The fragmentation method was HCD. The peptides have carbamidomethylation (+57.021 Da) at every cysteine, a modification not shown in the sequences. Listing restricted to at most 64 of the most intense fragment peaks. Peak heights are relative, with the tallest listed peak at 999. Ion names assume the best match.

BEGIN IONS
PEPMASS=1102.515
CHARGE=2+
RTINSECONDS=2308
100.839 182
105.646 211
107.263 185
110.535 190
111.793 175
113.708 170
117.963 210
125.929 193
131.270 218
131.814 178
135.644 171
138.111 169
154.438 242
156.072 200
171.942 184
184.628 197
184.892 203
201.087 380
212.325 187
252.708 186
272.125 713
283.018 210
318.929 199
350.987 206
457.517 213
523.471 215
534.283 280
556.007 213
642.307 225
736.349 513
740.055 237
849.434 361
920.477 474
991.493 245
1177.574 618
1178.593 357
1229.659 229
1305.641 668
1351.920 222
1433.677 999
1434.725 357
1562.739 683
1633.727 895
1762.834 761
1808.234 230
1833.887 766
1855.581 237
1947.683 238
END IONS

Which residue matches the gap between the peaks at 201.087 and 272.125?
The separation is 71.038, consistent with alanine (A) at residue mass 71.037.

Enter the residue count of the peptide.
Number of residues: 21.

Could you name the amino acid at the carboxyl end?
That is lysine (K).

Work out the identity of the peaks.
534.283 is y4, 736.349 is y6, 849.434 is y7, 920.477 is y8, 991.493 is y9, 1177.574 is y11, 1305.641 is y12, 1433.677 is y13, 1562.739 is y14, 1633.727 is y15, 1762.834 is y16, 1833.887 is y17, 201.087 is b2, 272.125 is b3, 642.307 is b7

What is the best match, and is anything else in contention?
EAAVAEAEQQGEAALSDARCK (99%)

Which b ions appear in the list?
b2, b3 and b7.

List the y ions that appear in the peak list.
y4, y6, y7, y8, y9, y11, y12, y13, y14, y15, y16 and y17.